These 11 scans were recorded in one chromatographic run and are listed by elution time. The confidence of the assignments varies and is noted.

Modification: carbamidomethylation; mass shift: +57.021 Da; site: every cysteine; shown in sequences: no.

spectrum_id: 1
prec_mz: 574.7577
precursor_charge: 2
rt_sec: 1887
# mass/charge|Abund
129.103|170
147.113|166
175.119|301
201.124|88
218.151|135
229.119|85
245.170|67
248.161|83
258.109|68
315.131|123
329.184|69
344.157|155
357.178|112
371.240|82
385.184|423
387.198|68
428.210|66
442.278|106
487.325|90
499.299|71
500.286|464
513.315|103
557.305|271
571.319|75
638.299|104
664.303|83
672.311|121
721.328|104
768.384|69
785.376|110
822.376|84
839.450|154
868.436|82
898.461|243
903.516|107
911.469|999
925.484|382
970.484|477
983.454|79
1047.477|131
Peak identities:
147.113	y1
672.311	y6
1047.477	y9
129.103	y1-H2O
768.384	y7-NH3
868.436	y8-CH4SO
Best hit: TDM[Oxidation]IHMAGEK
Probability correct: 0.90
Formula: C46H77N13O17S2; Theoretical neutral mass: 1147.5002 Da; Precursor error: +0.6 ppm; Cleavages seen: 3 of 9

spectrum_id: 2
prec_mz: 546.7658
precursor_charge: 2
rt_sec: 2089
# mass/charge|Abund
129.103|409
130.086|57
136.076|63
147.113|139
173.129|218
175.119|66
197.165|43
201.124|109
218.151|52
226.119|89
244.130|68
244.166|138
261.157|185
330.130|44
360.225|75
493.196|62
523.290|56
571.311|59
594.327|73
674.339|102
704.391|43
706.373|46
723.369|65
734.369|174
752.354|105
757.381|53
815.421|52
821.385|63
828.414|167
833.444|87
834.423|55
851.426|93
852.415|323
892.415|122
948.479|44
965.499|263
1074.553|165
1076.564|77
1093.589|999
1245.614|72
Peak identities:
147.113	y1
244.166	y2
674.339	y6
821.385	y7
892.415	y8
201.124	b2
129.103	y1-H2O
130.086	y1-NH3
757.381	y7-CH4SO
828.414	y8-CH4SO
173.129	a2
Best hit: SLAM[Oxidation]ETAEPK
Probability correct: 0.99
Formula: C45H77N11O18S; Theoretical neutral mass: 1091.5169 Da; Precursor error: +0.2 ppm; Cleavages seen: 5 of 9

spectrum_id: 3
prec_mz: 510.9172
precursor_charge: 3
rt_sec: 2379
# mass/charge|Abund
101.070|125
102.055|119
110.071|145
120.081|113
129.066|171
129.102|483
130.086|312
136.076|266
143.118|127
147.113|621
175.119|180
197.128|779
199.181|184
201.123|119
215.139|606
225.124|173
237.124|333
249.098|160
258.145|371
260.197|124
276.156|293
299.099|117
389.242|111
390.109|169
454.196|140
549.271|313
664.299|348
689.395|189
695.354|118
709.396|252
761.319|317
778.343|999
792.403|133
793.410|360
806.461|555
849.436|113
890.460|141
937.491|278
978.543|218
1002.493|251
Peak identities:
147.113	y1
978.543	y9
129.102	y1-H2O
130.086	y1-NH3
237.124	a2
101.070	Imm-Q
110.071	Imm-H
136.076	Imm-Y
Best hit: TYQCPPLHSSVNK
Probability correct: 0.60

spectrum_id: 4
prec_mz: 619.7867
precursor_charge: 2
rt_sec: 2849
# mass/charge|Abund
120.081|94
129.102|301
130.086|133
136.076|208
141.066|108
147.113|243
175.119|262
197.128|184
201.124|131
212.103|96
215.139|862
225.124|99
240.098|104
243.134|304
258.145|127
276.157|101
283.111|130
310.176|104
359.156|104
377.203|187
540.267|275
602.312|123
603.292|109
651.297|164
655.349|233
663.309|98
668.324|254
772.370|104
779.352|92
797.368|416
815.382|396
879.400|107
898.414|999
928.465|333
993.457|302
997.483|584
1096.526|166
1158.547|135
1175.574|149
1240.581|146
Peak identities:
175.119	y1
655.349	y5
815.382	y6
928.465	y7
797.368	y6-H2O
283.111	a2
136.076	Imm-Y
Best hit: M[Oxidation]YLCHELTR
Probability correct: 0.99
Formula: C52H83N15O16S2; Theoretical neutral mass: 1237.5584 Da; Precursor error: +0.4 ppm; Cleavages seen: 4 of 8

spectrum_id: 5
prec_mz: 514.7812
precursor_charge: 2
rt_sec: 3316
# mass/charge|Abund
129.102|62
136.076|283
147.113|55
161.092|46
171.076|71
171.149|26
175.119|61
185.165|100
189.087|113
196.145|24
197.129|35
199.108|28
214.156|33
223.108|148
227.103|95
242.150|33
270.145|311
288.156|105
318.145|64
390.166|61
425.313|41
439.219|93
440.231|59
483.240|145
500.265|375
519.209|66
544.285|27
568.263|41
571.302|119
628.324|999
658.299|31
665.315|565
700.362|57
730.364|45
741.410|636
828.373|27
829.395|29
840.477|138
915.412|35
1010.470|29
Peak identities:
175.119	y1
500.265	y4
571.302	y5
628.324	y6
741.410	y7
840.477	y8
189.087	b2
288.156	b3
483.240	y4-NH3
171.076	b2-H2O
270.145	b3-H2O
161.092	a2
242.150	internal IGA
Best hit: TSVIGAPPMR
Probability correct: 0.99
Formula: C44H77N13O13S; Theoretical neutral mass: 1027.5485 Da; Precursor error: -0.6 ppm; Cleavages seen: 6 of 9

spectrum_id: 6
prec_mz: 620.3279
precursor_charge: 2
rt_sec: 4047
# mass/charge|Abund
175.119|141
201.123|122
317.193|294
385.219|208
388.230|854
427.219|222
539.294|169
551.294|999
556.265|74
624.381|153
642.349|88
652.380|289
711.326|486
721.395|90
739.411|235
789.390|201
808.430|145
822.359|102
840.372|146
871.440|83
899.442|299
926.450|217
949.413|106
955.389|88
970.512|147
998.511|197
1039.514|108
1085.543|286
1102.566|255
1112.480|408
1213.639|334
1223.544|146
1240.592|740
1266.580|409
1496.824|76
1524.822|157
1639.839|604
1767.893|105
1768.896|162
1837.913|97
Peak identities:
789.390	y7
926.450	y8
1039.514	y9
201.123	b2
Best hit: SILHWAQEAGK
Probability correct: 0.90
Formula: C56H86N16O16; Theoretical neutral mass: 1238.6408 Da; Precursor error: +0.4 ppm; Cleavages seen: 3 of 10
Likely co-fragmented peptide: DIRPGISCVSKPTLDECYAAAR, charge 4, m/z 620.56; its peaks: y1 175.119, y3 317.193, b3 385.219, y4 388.230, b5 539.294, y5 551.294, b6 652.380, y6 711.326, b7 739.411, y7 840.372, b8 899.442, y8 955.389, b9 998.511, b10 1085.543, b11 1213.639, y11 1266.580, b14 1524.822, b15 1639.839, b16 1768.896

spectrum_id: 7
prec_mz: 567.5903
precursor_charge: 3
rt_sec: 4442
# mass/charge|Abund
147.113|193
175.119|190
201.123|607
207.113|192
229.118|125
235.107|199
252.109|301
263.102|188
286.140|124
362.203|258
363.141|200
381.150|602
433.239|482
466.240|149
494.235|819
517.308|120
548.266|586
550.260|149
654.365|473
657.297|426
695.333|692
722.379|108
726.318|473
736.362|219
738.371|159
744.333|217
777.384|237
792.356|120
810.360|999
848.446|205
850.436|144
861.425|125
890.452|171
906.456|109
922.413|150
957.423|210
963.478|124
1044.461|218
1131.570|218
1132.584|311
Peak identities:
147.113	y1
362.203	y4
433.239	y5
548.266	y6
695.333	y7
810.360	y8
957.423	y9
1044.461	y10
252.109	b2
381.150	b3
494.235	b4
657.297	b5
744.333	b6
792.356	y8-H2O
363.141	b3-H2O
726.318	b6-H2O
466.240	a4
207.113	internal SF-CO
235.107	internal SF
263.102	internal FD
Best hit: HNEIYSFDFDAGGTK
Probability correct: 0.99
Formula: C76H105N19O26; Theoretical neutral mass: 1699.7478 Da; Precursor error: +0.7 ppm; Cleavages seen: 11 of 14

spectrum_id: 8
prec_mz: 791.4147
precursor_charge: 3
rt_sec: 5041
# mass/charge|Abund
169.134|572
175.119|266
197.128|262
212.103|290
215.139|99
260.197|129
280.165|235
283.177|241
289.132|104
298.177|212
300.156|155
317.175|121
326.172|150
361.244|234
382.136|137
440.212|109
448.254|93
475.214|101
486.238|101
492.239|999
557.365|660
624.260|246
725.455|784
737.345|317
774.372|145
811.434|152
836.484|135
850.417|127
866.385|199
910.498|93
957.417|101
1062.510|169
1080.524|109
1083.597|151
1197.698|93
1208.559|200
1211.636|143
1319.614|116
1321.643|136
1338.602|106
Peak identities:
260.197	y2
361.244	y3
557.365	y5
725.455	y7
1083.597	y10
212.103	b3
440.212	b5
836.484	y8-NH3
280.165	internal PVT-H2O
298.177	internal PVT
326.172	internal PVE
382.136	internal EDH
Best hit: GGPVEIIEDHELTEQPAPVTIK
Probability correct: 0.90
Formula: C105H170N26O36; Theoretical neutral mass: 2371.2271 Da; Precursor error: -2.0 ppm; Cleavages seen: 7 of 21

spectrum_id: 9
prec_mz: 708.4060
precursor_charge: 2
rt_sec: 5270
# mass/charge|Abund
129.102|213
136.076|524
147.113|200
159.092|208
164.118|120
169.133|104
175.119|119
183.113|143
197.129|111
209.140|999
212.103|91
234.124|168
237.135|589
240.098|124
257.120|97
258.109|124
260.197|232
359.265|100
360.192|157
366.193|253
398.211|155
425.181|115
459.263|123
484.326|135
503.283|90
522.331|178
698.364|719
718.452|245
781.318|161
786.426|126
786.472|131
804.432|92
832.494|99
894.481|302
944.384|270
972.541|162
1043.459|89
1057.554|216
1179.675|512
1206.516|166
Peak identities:
147.113	y1
260.197	y2
359.265	y3
522.331	y4
718.452	y6
832.494	y7
1179.675	y10
237.135	b2
698.364	b6
398.211	b7++
894.481	b8
1057.554	b9
129.102	y1-H2O
366.193	b3-H2O
209.140	a2
169.133	internal PV-CO
197.129	internal PV
212.103	internal NP
360.192	internal PVY
459.263	internal PVYV
136.076	Imm-Y
Best hit: HVFSINPVYVLK
Probability correct: 0.99
Formula: C69H106N16O16; Theoretical neutral mass: 1414.7973 Da; Precursor error: +0.1 ppm; Cleavages seen: 8 of 11

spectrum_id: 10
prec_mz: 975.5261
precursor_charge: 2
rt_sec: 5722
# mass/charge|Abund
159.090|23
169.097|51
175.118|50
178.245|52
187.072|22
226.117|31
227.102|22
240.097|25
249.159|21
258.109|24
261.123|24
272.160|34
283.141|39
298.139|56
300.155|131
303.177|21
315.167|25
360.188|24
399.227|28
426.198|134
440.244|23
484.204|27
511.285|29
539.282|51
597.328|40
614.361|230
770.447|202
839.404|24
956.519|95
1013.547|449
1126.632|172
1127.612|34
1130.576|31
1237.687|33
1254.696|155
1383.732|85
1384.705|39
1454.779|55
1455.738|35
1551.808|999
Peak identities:
175.118	y1
303.177	y2
614.361	y5
770.447	y7
956.519	y8
1013.547	y9
1126.632	y10
1254.696	y11
1383.732	y12
1454.779	y13
1551.808	y14
187.072	b2
300.155	b3
399.227	b4
597.328	y5-NH3
1237.687	y11-NH3
272.160	a3
169.097	internal PA
240.097	internal EQ-H2O
258.109	internal EQ
298.139	internal PAE
426.198	internal PAEQ
539.282	internal PAEQI
159.090	Imm-W
Best hit: ADIVPAEQIGWGVPTIQR
Probability correct: 0.99
Formula: C88H140N24O26; Theoretical neutral mass: 1949.0371 Da; Precursor error: +0.3 ppm; Cleavages seen: 13 of 17

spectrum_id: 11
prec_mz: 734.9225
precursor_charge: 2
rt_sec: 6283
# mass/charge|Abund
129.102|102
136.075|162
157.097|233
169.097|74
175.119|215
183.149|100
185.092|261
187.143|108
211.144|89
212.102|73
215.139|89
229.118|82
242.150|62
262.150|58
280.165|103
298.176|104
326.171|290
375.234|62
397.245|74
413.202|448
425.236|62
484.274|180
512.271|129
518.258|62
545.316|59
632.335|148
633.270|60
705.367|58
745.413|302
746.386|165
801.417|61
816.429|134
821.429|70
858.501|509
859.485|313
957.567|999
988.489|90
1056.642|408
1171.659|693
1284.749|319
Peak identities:
175.119	y1
262.150	y2
375.234	y3
632.335	y5
745.413	y6
858.501	y7
957.567	y8
1056.642	y9
1171.659	y10
1284.749	y11
185.092	b2
298.176	b3
413.202	b4
512.271	b5
280.165	b3-H2O
157.097	a2
484.274	a5
183.149	internal PL-CO
211.144	internal PL
229.118	internal LD
242.150	internal LQ
326.171	internal PLD
425.236	internal PLDV
Best hit: SPLDVVLLQEISR
Probability correct: 0.99
Formula: C65H113N17O21; Theoretical neutral mass: 1467.8297 Da; Precursor error: +0.5 ppm; Cleavages seen: 10 of 12

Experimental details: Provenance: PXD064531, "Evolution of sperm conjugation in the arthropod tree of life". The sample: organism: Cuerna striata; material: spermatostyles (pooled from several males); extract: SDS-PAGE gel slice, in-gel tryptic digest; fraction: gel slice 2. Enzyme used for proteolysis: trypsin. Mass spectrometer: Orbitrap Fusion Lumos.